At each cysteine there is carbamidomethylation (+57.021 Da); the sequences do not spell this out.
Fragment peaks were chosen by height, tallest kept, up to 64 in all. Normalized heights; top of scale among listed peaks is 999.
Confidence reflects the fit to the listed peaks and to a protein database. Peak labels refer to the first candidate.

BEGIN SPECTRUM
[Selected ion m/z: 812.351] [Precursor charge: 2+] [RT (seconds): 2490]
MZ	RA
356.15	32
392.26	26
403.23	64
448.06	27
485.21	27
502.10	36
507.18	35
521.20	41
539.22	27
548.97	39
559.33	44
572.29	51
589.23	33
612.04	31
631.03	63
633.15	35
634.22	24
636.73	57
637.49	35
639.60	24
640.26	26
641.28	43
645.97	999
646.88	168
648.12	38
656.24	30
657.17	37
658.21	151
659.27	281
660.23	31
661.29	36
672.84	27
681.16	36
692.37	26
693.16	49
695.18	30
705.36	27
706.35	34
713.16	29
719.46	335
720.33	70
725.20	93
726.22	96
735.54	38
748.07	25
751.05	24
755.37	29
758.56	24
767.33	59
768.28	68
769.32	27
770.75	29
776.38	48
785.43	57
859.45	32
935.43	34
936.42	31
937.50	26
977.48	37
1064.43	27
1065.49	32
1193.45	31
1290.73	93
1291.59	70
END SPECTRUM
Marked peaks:
y5: 559.33
y6: 719.46
y8: 935.43
y9: 1064.43
y11: 1290.73
y11^2: 645.97
b9: 1065.49
a6: 661.29
y6 13C: 720.33
y11 13C: 1291.59
Hits:
- DAFPEEESCGVVER (0.99)
Mods: only the fixed ones
Chemical formula: C67H102N18O27S
Calculated monoisotopic mass: 1622.6883 Da
Intensity explained: 41%
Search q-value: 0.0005
Precursor neutral mass: 1622.687 Da

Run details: The analysed material came from Trypanosoma cruzi Dm28c. Digestion enzyme: trypsin. Analysis was carried out on LTQ Orbitrap XL ETD. Low-resolution MS/MS; allow 0.5 m/z on fragment masses.